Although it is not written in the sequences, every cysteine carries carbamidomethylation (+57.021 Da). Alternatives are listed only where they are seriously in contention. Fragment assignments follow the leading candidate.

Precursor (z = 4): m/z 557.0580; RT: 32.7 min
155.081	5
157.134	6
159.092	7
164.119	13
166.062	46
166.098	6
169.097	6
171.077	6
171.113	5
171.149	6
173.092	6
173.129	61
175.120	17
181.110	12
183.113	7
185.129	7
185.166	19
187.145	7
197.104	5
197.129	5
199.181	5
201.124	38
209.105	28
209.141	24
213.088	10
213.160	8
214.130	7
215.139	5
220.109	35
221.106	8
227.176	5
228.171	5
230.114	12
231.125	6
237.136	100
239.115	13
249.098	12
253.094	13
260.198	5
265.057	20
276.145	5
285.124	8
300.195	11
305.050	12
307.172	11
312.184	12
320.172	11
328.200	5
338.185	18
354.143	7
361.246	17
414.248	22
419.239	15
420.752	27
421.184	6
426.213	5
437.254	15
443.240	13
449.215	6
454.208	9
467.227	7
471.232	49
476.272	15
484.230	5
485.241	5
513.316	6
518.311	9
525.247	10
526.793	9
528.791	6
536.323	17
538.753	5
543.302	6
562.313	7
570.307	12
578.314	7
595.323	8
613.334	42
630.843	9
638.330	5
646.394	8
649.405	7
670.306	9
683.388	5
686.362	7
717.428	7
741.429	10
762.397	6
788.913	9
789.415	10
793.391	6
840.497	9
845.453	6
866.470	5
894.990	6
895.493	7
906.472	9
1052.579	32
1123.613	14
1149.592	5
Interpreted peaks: 260.198 -> y2 +IK | 361.246 -> y3 +T | 476.272 -> y4 +D | 613.334 -> y5 +H | 307.172 -> y5^2 | 741.429 -> y6 +K | 840.497 -> y7 +V | 420.752 -> y7^2 | 1052.579 -> y9 +PD | 526.793 -> y9^2 | 1123.613 -> y10 +A | 562.313 -> y10^2 | 630.843 -> y11^2 +H | 788.913 -> y14^2 +STQ | 845.453 -> y15^2 +I | 894.990 -> y16^2 +V | 237.136 -> b2 +VH | 338.185 -> b3 +T | 437.254 -> b4 +V | 536.323 -> b5 +V | 649.405 -> b6 +I | 595.323 -> y5-H2O | 686.362 -> y12-NH3^2 | 320.172 -> b3-H2O | 518.311 -> b5-H2O | 578.314 -> b11-H2O^2 | 866.470 -> b16-H2O^2 | 209.141 -> a2 | 300.195 -> internal-TVV | 354.143 -> internal-HDT | 421.184 -> internal-HAPD | 454.208 -> internal-STQH | 467.227 -> internal-HDTI | 789.415 -> y14^2 M+1 | 895.493 -> y16^2 M+1
Match: VHTVVISTQHAPDVKHDTIK (99%)
PTMs: none | Backbone bonds with an ion: 14 of 19 | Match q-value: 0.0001 | Observed mass: 2224.203 Da | Stretches of unproven order: V1-H2, S7-Q9, P12-D13, I19-K20

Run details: Organisms in this study: Candidatus Kuenenia stuttgartensis and Candidatus Brocadia sapporoensis. Recorded for this sample: material: enrichment culture biomass. The enzyme used for digestion was trypsin. Run on Q Exactive, fragmented with HCD.